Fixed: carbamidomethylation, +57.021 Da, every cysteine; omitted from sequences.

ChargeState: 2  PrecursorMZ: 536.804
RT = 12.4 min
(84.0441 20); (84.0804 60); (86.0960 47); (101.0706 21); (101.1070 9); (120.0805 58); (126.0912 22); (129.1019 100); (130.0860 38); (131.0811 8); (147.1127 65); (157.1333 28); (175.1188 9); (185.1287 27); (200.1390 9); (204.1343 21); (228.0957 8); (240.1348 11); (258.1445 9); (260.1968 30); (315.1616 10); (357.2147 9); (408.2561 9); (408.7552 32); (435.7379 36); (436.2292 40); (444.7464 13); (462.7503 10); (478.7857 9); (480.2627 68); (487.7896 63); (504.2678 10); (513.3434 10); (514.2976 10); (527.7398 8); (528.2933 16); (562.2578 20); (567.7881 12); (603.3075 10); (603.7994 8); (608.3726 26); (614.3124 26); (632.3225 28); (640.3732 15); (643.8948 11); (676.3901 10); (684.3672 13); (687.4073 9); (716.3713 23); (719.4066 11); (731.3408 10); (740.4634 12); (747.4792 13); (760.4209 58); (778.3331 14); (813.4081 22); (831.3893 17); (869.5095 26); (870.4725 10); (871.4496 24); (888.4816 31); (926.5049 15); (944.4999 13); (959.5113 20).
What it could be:
1) LAQKQDELK (confident)
Modified residues: none; Formula: C46H81N13O16; Calculated mass: 1071.5924 Da; Cleavages seen: 8 of 8; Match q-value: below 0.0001; Protein match: Heat shock protein 101, putative (TGME49_257990, S8GLC5); Protein positions: 473-481; Taxon: Toxoplasma gondii; Neutral mass: 1071.593 Da; Residues the ladder does not order: none
Ion assignments: [(147.1127, "y1"), (260.1968, "y2"), (504.2678, "y4"), (632.3225, "y5"), (760.4209, "y6"), (888.4816, "y7"), (444.7464, "y7^2+"), (959.5113, "y8"), (480.2627, "y8^2+"), (185.1287, "b2"), (684.3672, "b6"), (813.4081, "b7"), (926.5049, "b8"), (129.1019, "y1-H2O"), (130.0860, "y1-NH3"), (614.3124, "y5-H2O"), (870.4725, "y7-H2O"), (871.4496, "y7-NH3"), (435.7379, "y7-H2O^2+"), (436.2292, "y7-NH3^2+"), (157.1333, "a2"), (528.2933, "prec-NH3^2+"), (84.0441, "immonium E-H2O"), (84.0804, "immonium K-NH3"), (86.0960, "immonium L/I"), (101.0706, "immonium Q"), (101.1070, "immonium K")]

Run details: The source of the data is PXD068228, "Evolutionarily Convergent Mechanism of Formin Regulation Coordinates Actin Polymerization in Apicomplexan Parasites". Sampled organism(s): Toxoplasma gondii ME49. Sample details: strain: ME49; extract: in-gel tryptic digest. Enzyme: trypsin. The instrument in this experiment was Orbitrap Eclipse.